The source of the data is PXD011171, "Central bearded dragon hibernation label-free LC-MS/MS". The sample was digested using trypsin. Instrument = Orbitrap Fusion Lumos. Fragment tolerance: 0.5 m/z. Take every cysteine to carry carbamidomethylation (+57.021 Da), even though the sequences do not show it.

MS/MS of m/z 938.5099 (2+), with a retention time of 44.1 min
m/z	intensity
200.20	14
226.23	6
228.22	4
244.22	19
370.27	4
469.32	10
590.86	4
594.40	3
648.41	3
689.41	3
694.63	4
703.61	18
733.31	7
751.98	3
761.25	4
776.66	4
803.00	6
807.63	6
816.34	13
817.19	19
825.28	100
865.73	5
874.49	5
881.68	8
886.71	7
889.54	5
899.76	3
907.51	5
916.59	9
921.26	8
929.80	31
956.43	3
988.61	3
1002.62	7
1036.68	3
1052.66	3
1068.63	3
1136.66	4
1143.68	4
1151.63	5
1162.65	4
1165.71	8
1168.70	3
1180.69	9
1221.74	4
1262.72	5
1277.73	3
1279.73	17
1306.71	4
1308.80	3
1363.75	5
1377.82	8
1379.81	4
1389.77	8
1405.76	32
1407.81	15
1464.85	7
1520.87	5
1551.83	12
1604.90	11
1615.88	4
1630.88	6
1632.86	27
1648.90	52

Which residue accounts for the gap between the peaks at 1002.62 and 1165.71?
The observed gap, 163.09, agrees with the residue mass of tyrosine (Y), 163.06.

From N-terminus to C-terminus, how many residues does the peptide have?
Peptide length = 16 residues.

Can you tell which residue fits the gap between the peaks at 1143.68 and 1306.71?
Gap of 163.03 observed, consistent with residue mass 163.06 for tyrosine (Y).

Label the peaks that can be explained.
{"200.20": "a2", "226.23": "y2-H2O", "228.22": "b2", "244.22": "y2", "469.32": "y4 or b5", "776.66": "y13(2+)", "817.19": "b14(2+)", "825.28": "y14(2+)", "874.49": "b8", "881.68": "y15(2+)", "889.54": "y7", "929.80": "precursor-H2O(2+)", "1002.62": "y8", "1143.68": "b10", "1165.71": "y9", "1262.72": "y10-NH3", "1279.73": "y10", "1306.71": "b11", "1379.81": "a12", "1407.81": "y11 or b12", "1464.85": "y12", "1551.83": "y13", "1604.90": "a14", "1615.88": "b14-NH3", "1630.88": "y14-H2O", "1632.86": "b14", "1648.90": "y14"}

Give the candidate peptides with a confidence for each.
- NLPSGKNYLRYTPQPK	near certain